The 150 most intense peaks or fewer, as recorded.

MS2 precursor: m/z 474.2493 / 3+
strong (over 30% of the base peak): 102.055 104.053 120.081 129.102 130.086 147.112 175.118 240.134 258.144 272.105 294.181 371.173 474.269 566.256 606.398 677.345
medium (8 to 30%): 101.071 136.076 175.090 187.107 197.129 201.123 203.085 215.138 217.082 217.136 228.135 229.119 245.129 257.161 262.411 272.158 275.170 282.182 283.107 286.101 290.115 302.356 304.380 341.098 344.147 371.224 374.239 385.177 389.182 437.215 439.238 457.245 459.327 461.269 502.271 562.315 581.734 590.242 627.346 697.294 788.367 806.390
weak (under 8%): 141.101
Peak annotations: 147.112 = y1+ +K, 275.170 = y2+ +Q, 374.239 = y3+ +V, 461.269 = y4+ +S, 562.315 = y5+ +T, 677.345 = y6+ +D, 806.390 = y7+ +E, 203.085 = b2+ +MA, 290.115 = b3+ +S, 389.182 = b4+ +V, 502.271 = b5+ +L, 129.102 = y1-H2O+, 130.086 = y1-NH3+, 257.161 = y2-H2O+, 258.144 = y2-NH3+, 788.367 = y7-H2O+, 272.105 = b3-H2O+, 371.173 = b4-H2O+, 175.090 = a2+, 371.224 = ASVL internal, 101.071 = immonium Q, 102.055 = immonium E, 104.053 = immonium M
Rank 1: MASVLIEDTSVQK
Posterior probability: 99%
Modifications: none | Backbone bonds with an ion: 11 of 12 | Source protein: Proteasome alpha-type subunits domain-containing protein (PCOR1329_LOCUS17979, A0ABN9R682) | Protein positions: 116-128 | Neutral mass: 1419.726 Da

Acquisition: The sample comes from Prorocentrum donghaiense. Conditions of this sample: material: cells (field phytoplankton); setting: coastal sea, dinoflagellate bloom area; extract: tryptic peptides, high-pH reversed-phase fraction. Proteolysis: trypsin. Tandem mass spectra were obtained on Q Exactive HF by means of HCD fragmentation.